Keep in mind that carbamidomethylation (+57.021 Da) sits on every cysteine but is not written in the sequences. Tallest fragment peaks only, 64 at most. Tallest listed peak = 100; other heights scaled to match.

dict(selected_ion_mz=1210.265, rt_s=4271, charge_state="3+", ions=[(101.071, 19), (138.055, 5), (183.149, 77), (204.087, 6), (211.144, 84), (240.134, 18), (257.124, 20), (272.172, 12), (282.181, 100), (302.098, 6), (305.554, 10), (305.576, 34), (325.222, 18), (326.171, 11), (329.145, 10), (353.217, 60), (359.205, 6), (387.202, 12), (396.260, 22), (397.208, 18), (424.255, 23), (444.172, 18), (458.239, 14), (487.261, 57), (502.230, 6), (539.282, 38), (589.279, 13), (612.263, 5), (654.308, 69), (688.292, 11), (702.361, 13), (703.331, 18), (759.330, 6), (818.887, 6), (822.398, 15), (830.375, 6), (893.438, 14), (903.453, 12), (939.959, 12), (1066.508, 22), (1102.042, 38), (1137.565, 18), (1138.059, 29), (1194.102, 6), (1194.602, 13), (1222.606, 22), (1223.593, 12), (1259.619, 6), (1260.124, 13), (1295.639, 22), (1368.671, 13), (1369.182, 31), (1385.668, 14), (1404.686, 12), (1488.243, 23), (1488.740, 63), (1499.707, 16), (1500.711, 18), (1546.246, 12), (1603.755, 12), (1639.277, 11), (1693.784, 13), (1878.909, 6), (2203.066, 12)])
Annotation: 282.181 [b3], 211.144 [b2], 183.149 [a2], 654.308 [b7], 1488.740 [y28++ 13C], 353.217 [b4], 487.261 [y4], 539.282 [b6], 1102.042 [y20++], 1369.182 [y25++ 13C], 1138.059 [y21++ 13C], 424.255 [b5], 1488.243 [y28++], 1066.508 [y9], 396.260 [a5], 1222.606 [y11], 101.071 [imm Q], 240.134 [int(PAA)], 325.222 [a4], 1137.565 [y21++], 703.331 [y6], 1500.711 [y13 13C], 397.208 [int(APLD)], 1499.707 [y13], 822.398 [b9], 458.239 [int(PAAFA)], 1385.668 [y12], 893.438 [b10], 589.279 [int(PAAFAM)], 1260.124 [y23++ 13C], 1368.671 [y25++], 1693.784 [y15], 1194.602 [y22++ 13C], 272.172 [y2], 2203.066 [y20], 1223.593 [b25-H2O++], 903.453 [y8], 387.202 [int(PAAF)], 326.171 [int(PLD)], 329.145 [int(AAAD)], 818.887 [y14++], 302.098 [int(ADD)], 359.205 [y3], 1259.619 [y23++], 1194.102 [y22++]
Top hit: PLAAADDPAAFAMLAPLDALGHNYGVYTVTDQSPR [confident]
Modified residues: none | Elemental formula: C162H246N42O51S | Calculated mass: 3627.7668 Da | Intensity explained: 83% | Bonds covered: 23 of 34 | Species: Mus musculus | Cleavage: one end was not made by the enzyme | Residues whose order the peaks leave open: P1-L2, P8-A9, F11-A12, P16-L20, G25-V26, T28-V29, T30-D31, P34-R35

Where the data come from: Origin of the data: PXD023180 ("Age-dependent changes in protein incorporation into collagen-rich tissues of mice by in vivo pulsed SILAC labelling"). The sample originates from Mus musculus. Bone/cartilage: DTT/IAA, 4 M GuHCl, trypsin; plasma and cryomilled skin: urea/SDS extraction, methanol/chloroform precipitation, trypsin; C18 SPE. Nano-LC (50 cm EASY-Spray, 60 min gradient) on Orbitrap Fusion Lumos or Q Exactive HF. Experimental condition: treatment: pulsed SILAC heavy lysine diet. The peptides result from digestion with trypsin. The peptide ions were fragmented by HCD.